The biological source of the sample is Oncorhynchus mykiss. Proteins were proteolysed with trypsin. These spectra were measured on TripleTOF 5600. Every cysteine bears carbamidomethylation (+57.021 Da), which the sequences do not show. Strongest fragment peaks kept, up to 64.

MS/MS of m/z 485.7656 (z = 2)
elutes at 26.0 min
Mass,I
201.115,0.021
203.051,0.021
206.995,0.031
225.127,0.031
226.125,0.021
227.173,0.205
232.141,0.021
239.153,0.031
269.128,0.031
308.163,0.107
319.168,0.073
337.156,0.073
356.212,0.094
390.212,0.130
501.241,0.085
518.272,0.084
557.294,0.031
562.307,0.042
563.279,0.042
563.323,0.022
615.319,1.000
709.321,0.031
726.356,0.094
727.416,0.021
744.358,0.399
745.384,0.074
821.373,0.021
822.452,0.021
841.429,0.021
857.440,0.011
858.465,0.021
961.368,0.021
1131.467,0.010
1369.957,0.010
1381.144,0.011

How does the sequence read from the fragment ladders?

Precursor at m/z 485.7656 and 2+, hence neutral mass 969.517 Da.

The y ladder begins at 19.018 (water plus a proton) and is read from the C-terminus:
y2 232.141: +213.123 = a gap consistent with G + R, or N + V
y3 319.168: +87.027 = S
y4 390.212: +71.044 = A
y5 518.272: +128.060 = Q
y6 615.319: +97.047 = P
y7 744.358: +129.039 = E
y8 857.440: +113.082 = L/I
Mass difference, last y ion to MH+: 113.08 = L/I

b ladder as read from the N-terminus, with a proton (1.007) as the base:
b2 227.173: +226.166 = maybe L/I + L/I
b3 356.212: +129.039 = E

Reading, N- to C-terminus: LLEPQAS[213.123 Da] (unresolved stretches are given as masses). L stands for leucine or isoleucine, which have the same mass.

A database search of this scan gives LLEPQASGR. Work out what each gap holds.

The gap of 213.123 is GR, calculated 213.123.
Whole peptide: calculated 969.524 Da, measured 969.517.

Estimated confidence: high
Explained peaks: y2+ at 232.141, y3+ at 319.168, y4+ at 390.212, y5+ at 518.272, y6+ at 615.319, y6++ at 308.163, y7+ at 744.358, y8+ at 857.440, b2+ at 227.173, b3+ at 356.212, y5-NH3+ at 501.241, y7-H2O+ at 726.356, b5-H2O+ at 563.323